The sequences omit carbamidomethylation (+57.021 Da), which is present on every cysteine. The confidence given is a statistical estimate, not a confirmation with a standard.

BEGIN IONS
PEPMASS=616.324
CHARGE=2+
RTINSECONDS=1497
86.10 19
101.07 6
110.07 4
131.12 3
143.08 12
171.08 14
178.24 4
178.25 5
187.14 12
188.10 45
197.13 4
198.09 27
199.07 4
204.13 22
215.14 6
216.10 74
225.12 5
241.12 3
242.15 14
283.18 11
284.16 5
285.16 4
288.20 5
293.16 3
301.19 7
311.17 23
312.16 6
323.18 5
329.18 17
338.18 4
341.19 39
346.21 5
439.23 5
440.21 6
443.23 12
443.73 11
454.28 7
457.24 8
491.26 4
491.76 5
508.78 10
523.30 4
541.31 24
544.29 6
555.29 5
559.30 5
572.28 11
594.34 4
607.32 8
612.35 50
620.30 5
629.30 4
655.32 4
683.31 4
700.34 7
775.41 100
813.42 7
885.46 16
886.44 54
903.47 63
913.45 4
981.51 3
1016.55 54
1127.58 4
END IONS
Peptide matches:
1. NTLQYASLHGK: confident, 99%
Mods: none
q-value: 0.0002
Neutral mass: 1230.633 Da
Order not shown by the fragments: G10-K11
Labelled peaks:
m/z 86.10: imm L/I
m/z 101.07: imm Q
m/z 110.07: imm H
m/z 187.14: internal-TL-CO
m/z 188.10: a2
m/z 197.13: internal-TL-H2O
m/z 198.09: b2-H2O
m/z 199.07: b2-NH3
m/z 204.13: y2
m/z 215.14: internal-TL
m/z 216.10: b2
m/z 242.15: internal-LQ
m/z 301.19: a3
m/z 311.17: b3-H2O
m/z 312.16: b3-NH3
m/z 323.18: y3-H2O
m/z 329.18: b3
m/z 338.18: internal-SLH
m/z 341.19: y3
m/z 439.23: b4-H2O
m/z 440.21: b4-NH3
m/z 443.23: y8-H2O++
m/z 443.73: y8-NH3++
m/z 454.28: y4
m/z 457.24: b4
m/z 508.78: y9++
m/z 523.30: y5-H2O
m/z 541.31: y5
m/z 559.30: y10++
m/z 594.34: y6-H2O
m/z 607.32: parent-H2O++
m/z 612.35: y6
m/z 620.30: b5
m/z 775.41: y7
m/z 885.46: y8-H2O
m/z 886.44: y8-NH3
m/z 903.47: y8
m/z 1016.55: y9

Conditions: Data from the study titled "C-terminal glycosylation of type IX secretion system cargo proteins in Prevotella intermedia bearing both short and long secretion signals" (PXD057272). Sample origin: Prevotella intermedia ATCC 25611 = DSM 20706. Sample conditions: strain: ATCC 25611; medium: brain-heart infusion and tryptic soy broth with hemin, vitamin K and cysteine; time: 24 h growth. The protein sample was treated with trypsin for digestion. Fragmentation by HCD; spectra measured on Orbitrap Fusion Lumos.